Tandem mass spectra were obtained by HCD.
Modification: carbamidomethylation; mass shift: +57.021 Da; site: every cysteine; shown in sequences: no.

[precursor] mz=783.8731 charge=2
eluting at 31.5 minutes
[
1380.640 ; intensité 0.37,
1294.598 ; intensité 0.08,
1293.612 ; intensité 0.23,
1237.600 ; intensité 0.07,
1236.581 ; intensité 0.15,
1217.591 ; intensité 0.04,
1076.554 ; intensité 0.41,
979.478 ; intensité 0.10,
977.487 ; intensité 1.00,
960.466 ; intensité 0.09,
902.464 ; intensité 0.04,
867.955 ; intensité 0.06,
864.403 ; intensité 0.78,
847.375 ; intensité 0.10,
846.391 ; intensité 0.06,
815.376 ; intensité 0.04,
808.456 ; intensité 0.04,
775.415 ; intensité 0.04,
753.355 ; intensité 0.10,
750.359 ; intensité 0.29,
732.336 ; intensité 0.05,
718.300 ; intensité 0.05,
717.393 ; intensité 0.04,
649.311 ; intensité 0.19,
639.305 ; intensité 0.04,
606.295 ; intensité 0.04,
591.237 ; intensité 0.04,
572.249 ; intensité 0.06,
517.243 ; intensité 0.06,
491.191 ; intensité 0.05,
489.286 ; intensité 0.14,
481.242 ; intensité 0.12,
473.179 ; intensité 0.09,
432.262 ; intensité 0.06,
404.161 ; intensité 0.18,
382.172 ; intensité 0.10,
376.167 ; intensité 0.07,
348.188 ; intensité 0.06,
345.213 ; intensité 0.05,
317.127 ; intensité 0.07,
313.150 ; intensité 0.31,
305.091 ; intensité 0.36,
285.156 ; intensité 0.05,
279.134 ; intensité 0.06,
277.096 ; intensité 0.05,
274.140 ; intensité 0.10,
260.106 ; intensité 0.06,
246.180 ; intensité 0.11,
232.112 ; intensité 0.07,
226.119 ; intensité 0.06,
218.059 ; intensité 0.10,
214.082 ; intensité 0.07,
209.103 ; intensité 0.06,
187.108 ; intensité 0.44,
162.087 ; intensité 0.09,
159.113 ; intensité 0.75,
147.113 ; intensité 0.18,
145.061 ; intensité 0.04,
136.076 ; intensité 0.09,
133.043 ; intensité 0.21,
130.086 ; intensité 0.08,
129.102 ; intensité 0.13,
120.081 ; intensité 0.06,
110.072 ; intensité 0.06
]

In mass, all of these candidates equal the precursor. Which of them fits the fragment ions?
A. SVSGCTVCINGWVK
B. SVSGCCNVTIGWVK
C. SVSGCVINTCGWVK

Option C.

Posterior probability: 0.99
Peak annotations: 129.10 = y1-H2O, 130.09 = y1-NH3, 133.04 = C(cam) immonium, 145.06 = int(SG), 147.11 = y1, 159.11 = a2, 187.11 = b2, 218.06 = int(GC), 232.11 = int(CV-CO), 246.18 = y2, 260.11 = int(CV), 274.14 = b3, 305.09 = int(SGC), 313.15 = b4-H2O, 317.13 = int(GCV), 404.16 = int(VSGC), 432.26 = y3, 473.18 = b5-H2O, 489.29 = y4, 491.19 = b5, 572.25 = b6-H2O, 649.31 = y5, 750.36 = y6, 846.39 = y7-H2O, 847.38 = y7-NH3, 864.40 = y7, 960.47 = y8-NH3, 977.49 = y8, 1076.55 = y9, 1236.58 = y10, 1293.61 = y11, 1380.64 = y12